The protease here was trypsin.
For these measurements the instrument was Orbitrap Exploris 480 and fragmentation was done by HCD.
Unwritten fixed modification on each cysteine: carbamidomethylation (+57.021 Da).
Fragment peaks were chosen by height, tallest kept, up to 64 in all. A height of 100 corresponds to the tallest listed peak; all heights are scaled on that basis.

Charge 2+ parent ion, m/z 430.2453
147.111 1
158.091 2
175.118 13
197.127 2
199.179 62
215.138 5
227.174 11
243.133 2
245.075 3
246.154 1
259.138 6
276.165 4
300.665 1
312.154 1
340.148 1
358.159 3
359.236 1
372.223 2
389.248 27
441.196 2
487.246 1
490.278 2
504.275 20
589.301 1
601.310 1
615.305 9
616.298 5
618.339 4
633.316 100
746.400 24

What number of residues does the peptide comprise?
Peptide length = 7 residues.

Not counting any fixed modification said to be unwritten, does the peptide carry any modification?
No reportable modification.

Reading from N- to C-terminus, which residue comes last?
Arginine, i.e. R.

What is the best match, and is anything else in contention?
LIEDLTR
Est. probability: 0.99

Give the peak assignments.
158.091 y1-NH3
175.118 y1
197.127 LT-H2O internal
199.179 a2
215.138 LT internal
227.174 b2
243.133 IE internal
245.075 ED internal
259.138 y2-NH3
276.165 y2
340.148 IED-H2O internal
358.159 IED internal
372.223 y3-NH3
389.248 y3
487.246 y4-NH3
504.275 y4
615.305 y5-H2O
633.316 y5
746.400 y6

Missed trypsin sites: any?
Zero missed sites.

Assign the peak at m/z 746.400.
The m/z 746.400 peak is y6, meaning the last 6 residues (IEDLTR), charge 1+.

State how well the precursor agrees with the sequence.
Against the calculated m/z of 430.2478, the error is -5.9 ppm.